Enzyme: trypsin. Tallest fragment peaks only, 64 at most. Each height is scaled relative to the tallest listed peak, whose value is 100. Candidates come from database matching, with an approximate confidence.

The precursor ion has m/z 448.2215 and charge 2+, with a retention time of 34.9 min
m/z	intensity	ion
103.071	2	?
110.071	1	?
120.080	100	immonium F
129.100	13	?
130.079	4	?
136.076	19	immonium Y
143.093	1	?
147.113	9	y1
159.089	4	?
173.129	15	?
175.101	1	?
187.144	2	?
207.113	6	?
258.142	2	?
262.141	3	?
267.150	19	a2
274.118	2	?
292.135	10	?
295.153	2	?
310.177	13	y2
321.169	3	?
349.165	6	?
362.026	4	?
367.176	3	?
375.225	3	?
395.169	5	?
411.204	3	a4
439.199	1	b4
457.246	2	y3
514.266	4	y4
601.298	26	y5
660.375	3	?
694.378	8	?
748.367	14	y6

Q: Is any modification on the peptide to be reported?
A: No reportable modification.

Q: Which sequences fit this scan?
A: FFSGFYK
Confidence in the match: 99%
Alternatives: none close

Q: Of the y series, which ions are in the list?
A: y1, y2, y3, y4, y5 and y6.

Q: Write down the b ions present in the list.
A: b4.